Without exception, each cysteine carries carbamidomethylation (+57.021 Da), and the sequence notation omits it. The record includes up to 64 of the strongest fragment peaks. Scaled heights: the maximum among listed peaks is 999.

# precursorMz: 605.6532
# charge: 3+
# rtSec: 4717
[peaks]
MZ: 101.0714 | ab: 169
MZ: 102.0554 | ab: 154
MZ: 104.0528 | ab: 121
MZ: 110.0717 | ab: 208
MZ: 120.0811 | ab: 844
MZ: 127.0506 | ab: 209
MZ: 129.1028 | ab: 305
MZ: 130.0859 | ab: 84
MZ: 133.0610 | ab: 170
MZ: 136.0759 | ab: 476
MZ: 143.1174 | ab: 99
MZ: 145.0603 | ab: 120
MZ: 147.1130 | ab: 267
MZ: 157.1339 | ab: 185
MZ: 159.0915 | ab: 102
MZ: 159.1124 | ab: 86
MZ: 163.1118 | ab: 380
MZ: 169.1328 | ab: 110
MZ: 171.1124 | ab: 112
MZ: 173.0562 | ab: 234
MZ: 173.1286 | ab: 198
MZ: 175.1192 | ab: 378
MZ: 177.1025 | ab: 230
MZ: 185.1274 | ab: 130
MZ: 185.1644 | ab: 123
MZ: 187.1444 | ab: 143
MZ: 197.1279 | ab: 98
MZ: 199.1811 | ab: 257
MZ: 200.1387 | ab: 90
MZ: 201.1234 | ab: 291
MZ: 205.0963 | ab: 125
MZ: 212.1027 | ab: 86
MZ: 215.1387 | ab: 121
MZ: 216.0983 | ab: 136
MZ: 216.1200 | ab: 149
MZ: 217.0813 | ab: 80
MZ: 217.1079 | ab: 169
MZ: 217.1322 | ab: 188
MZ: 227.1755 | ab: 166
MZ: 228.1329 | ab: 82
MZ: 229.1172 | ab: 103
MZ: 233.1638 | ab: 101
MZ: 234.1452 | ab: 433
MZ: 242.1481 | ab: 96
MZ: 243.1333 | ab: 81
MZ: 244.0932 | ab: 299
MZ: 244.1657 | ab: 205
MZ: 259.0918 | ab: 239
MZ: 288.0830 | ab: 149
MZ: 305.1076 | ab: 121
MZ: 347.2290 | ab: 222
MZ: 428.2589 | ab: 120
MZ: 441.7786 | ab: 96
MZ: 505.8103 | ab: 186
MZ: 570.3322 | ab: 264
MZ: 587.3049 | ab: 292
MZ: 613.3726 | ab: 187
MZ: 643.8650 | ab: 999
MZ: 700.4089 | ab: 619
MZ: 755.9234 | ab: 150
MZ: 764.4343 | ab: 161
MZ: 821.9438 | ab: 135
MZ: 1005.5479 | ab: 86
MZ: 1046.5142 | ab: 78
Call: GDDQLFEQLRPLVER (high)
Formula: C79H127N23O26
Error: +3.0 ppm
Explained intensity: 37%
Bond coverage: 9 of 14
Measured neutral mass: 1813.938 Da
Peak labels:
ion	m/z
immonium Q	101.0714
immonium E	102.0554
immonium F	120.0811
a2	145.0603
b2	173.0562
y1	175.1192
b3	288.0830
y7^2	441.7786
y8^2	505.8103
y9^2	570.3322
y5	613.3726
y10^2	643.8650
y11^2	700.4089
y12-NH3^2	755.9234
y12^2	764.4343
y13^2	821.9438

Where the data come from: The digestion used trypsin. Ion dissociation was performed by HCD.